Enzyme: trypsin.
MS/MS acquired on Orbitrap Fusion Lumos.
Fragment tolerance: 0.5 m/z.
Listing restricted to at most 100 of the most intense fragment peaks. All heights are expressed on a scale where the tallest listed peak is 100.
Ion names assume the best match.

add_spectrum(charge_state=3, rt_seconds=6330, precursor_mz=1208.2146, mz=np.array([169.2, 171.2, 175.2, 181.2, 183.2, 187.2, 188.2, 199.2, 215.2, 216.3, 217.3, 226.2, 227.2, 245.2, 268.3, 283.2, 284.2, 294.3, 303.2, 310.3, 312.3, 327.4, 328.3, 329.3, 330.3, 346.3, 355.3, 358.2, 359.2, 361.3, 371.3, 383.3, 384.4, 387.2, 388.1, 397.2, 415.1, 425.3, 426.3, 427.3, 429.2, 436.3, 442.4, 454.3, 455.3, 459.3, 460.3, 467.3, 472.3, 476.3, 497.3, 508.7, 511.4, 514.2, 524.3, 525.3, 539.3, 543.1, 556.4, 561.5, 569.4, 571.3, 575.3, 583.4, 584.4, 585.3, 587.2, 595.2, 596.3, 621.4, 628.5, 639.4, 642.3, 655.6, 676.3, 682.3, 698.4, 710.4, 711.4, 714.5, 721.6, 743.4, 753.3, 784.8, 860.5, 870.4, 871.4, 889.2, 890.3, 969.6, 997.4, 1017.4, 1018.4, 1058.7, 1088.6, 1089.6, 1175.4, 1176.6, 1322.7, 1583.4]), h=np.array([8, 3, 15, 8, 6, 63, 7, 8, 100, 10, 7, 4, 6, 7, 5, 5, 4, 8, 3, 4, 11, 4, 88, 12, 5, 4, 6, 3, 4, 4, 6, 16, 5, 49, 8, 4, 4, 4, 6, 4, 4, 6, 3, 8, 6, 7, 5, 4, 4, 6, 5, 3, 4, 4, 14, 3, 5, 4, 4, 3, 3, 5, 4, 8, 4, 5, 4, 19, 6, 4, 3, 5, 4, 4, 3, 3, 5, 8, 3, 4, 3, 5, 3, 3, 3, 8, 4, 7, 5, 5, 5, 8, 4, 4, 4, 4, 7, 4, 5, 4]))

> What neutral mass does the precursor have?
Evaluating 3 × (m/z − 1.00728) gives 3621.622 Da.

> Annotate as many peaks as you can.
175.2 -> y1 | 387.2 -> y3 | 524.3 -> y4 | 595.2 -> y5 | 710.4 -> y6 | 870.4 -> y7 | 1017.4 -> y8 | 1088.6 -> y9 | 1175.4 -> y10 | 1322.7 -> y11 | 997.4 -> y17(2+) | 215.2 -> b2 | 328.3 -> b3 | 459.3 -> b4 | 556.4 -> b5 | 639.4 -> b6-H2O | 187.2 -> a2 | 388.1 -> y3 iso1 | 525.3 -> y4 iso1 | 596.3 -> y5 iso1 | 711.4 -> y6 iso1 | 871.4 -> y7 iso1 | 1018.4 -> y8 iso1 | 1176.6 -> y10 iso1

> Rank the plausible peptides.
TILMPTLAAEC[Carbamidomethyl]SLDLGC[Carbamidomethyl]PIDEFSAFC[Carbamidomethyl]DAHPDR, secure, 99%

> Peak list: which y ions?
y1, y3, y4, y5, y6, y7, y8, y9, y10, y11 and y17.

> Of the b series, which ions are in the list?
b2, b3, b4 and b5.

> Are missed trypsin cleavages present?
Zero.